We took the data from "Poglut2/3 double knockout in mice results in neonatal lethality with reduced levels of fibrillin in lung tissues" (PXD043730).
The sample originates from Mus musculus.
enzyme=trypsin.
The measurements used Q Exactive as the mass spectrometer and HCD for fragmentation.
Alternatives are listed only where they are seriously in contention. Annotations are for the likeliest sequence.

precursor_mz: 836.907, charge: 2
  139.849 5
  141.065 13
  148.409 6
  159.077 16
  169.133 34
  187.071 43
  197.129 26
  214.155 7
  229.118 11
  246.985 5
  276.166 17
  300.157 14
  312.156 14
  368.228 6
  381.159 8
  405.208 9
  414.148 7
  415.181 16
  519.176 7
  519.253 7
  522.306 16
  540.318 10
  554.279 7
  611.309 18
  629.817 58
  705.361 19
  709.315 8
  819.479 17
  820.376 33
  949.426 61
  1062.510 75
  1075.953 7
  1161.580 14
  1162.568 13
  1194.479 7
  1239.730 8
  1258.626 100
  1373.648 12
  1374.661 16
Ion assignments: y2 (276.166), y3 (405.208), y6 (705.361), y7 (820.376), y8 (949.426), y9 (1062.510), y10 (1161.580), y11 (1258.626), y11^2+ (629.817), y12 (1373.648), b2 (187.071), b3 (300.157), b4 (415.181), b6 (611.309), a2 (159.077), internal-PV-CO (169.133), internal-PV (197.129), internal-LD (229.118), internal-DPV (312.156), internal-PVLED (554.279), y12 M+1 (1374.661)
Top candidate: GELDPVLEDNSVETR (99%)
Modified residues: none
Intensity explained: 79%
Cleavages seen: 10 of 14
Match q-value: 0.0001
Protein match: Latent-transforming growth factor beta-binding protein 2 (Ltbp2, O08999)
Measured neutral mass: 1671.799 Da
Order taken from the database: G1-E2, N10-V12, T14-R15